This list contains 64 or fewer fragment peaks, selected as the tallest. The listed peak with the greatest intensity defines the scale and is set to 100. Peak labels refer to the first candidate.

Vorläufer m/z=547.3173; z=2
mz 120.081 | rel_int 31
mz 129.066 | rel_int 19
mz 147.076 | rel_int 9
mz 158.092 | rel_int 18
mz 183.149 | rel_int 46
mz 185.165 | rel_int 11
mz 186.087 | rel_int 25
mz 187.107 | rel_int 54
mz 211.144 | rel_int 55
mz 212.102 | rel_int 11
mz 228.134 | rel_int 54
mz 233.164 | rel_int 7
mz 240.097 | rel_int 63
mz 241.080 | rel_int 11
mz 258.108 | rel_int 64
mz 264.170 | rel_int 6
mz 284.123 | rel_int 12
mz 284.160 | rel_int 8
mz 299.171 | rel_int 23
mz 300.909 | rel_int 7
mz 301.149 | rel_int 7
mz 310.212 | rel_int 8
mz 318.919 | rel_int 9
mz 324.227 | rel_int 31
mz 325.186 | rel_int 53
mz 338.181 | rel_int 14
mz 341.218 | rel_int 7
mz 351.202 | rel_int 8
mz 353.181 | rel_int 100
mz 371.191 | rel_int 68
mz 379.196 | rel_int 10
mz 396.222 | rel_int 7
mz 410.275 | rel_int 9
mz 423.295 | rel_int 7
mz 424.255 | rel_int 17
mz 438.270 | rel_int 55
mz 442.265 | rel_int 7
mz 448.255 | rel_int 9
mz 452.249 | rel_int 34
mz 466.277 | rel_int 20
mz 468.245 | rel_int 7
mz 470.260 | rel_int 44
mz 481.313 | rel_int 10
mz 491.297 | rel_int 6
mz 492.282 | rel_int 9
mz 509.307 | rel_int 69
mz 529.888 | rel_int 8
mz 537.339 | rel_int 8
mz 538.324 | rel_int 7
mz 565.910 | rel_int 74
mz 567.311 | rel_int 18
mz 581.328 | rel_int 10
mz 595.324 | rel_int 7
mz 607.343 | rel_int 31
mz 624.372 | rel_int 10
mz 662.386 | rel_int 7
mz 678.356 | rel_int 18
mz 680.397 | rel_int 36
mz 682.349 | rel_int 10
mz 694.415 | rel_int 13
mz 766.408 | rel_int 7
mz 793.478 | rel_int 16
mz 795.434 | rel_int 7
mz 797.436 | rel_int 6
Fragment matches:
187.107	y2
301.149	y3
624.372	y6
258.108	b2
371.191	b3
470.260	b4
567.311	b5
680.397	b6
793.478	b7
284.123	y3-NH3
396.222	y4-H2O
607.343	y6-NH3
240.097	b2-H2O
241.080	b2-NH3
353.181	b3-H2O
452.249	b4-H2O
662.386	b6-H2O
442.265	a4
299.171	internal-LNA
310.212	internal-IVP
324.227	internal-PIL
341.218	internal-QIV
423.295	internal-IVPI
438.270	internal-QIVP
509.307	internal-PILNA
Assignment: EQIVPILNAP (prob. 99%)
Chemical formula: C50H84N12O15
Error: +2.0 ppm
Explained intensity: 54%
Backbone bonds with an ion: 7 of 9
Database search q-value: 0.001
Protein match: Dolichyl-diphosphooligosaccharide--protein glycosyltransferase subunit WBP1 (WBP1, P33767)
Organism: Saccharomyces cerevisiae
Measured neutral mass: 1092.620 Da
Stretches of unproven order: E1-Q2, A9-P10

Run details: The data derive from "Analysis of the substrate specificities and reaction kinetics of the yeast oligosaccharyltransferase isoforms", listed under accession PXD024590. Sample organism: Saccharomyces cerevisiae. Conditions of this sample: strain: BY4742 derivative; material: purified oligosaccharyltransferase complex; genotype: OST3 complex only (ost6 deletion, OST3 overexpression, OST4-1D4 tag); extract: tryptic peptides, EndoH deglycosylated. Digested with trypsin. Spectra were recorded on Q Exactive using HCD fragmentation.